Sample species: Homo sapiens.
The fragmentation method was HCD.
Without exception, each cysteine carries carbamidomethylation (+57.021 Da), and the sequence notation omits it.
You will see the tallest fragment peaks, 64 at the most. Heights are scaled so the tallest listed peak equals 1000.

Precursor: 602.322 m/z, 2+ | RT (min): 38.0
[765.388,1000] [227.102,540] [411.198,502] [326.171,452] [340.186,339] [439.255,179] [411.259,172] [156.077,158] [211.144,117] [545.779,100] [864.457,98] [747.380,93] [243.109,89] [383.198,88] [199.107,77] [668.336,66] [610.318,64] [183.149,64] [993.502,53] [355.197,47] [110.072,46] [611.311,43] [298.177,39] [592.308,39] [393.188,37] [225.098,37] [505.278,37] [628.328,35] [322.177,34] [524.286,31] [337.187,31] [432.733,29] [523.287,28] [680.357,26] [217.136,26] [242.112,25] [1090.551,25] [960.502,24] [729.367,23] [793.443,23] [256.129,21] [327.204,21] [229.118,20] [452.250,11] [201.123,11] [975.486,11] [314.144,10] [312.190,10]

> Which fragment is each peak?
110.072 = H immonium, 156.077 = y1, 183.149 = a2, 199.107 = internal PE-CO, 201.123 = internal SL, 211.144 = b2, 225.098 = y2-H2O, 227.102 = internal PE, 229.118 = internal EV, 242.112 = internal PGS, 243.109 = y2, 256.129 = internal PAS, 298.177 = internal SLP, 312.190 = a3, 314.144 = y3, 322.177 = b3-H2O, 326.171 = internal PEV, 340.186 = b3, 355.197 = internal PGSL, 383.198 = y8^2, 393.188 = y4-H2O, 411.198 = y4, 411.259 = a4, 432.733 = y9^2, 439.255 = b4, 452.250 = internal PGSLP, 523.287 = internal PGSLPA, 524.286 = y5, 545.779 = y11^2, 611.311 = y6, 668.336 = y7, 680.357 = b7, 747.380 = y8-H2O, 765.388 = y8, 793.443 = b8, 864.457 = y9, 975.486 = y10-H2O, 993.502 = y10, 1090.551 = y11

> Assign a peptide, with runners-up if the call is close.
IPEVPGSLPASH, near certain, 99%